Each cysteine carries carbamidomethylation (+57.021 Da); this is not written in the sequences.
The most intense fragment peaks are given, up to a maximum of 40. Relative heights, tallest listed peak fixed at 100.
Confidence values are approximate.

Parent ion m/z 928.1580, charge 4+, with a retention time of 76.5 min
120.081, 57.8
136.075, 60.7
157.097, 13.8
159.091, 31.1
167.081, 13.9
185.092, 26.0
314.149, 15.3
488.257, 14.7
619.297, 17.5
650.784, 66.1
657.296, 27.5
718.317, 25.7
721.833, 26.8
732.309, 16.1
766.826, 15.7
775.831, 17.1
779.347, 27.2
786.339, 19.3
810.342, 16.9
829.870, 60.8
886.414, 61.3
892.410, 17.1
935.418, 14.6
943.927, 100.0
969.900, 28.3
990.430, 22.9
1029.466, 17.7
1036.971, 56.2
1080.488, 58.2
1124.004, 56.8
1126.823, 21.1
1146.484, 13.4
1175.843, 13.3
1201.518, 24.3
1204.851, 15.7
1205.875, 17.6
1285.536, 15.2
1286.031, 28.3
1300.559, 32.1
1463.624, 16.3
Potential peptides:
1. PSFPRPCVEDDYSSWDLTDLQGDHCIMGQQR, 99%
Mods: only the fixed ones | Molecular formula: C157H233N45O54S3 | Monoisotopic mass: 3708.6032 Da | Bond coverage: 17 of 30 | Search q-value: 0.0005 | Protein: Sortilin-related VPS10 domain containing receptor 2 (Sorcs2, D3ZW09) | Residues: 648-678 | Species: Rattus norvegicus
Fragment annotation: 120.081 -> F immonium; 136.075 -> Y immonium; 157.097 -> a2; 159.091 -> W immonium; 167.081 -> b2-H2O; 185.092 -> b2; 314.149 -> b3-H2O; 488.257 -> y4; 619.297 -> y5; 650.784 -> b11++; 721.833 -> y12++; 732.309 -> b12++; 766.826 -> b13-H2O++; 775.831 -> b13++; 779.347 -> y13++; 810.342 -> b14-H2O++; 829.870 -> y14++; 886.414 -> y15++; 892.410 -> y7; 935.418 -> y16-NH3++; 943.927 -> y16++; 969.900 -> b16++; 1029.466 -> y8; 1036.971 -> y17++; 1080.488 -> y18++; 1124.004 -> y19++; 1126.823 -> y28+++; 1175.843 -> y29+++; 1201.518 -> y10; 1204.851 -> y30+++; 1300.559 -> b11; 1463.624 -> b12

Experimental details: The biological material was derived from Rattus norvegicus. Sample details: material: decellularized polycaprolactone fiber reinforced biotube. Protease: trypsin. Acquisition: HCD on Orbitrap Fusion.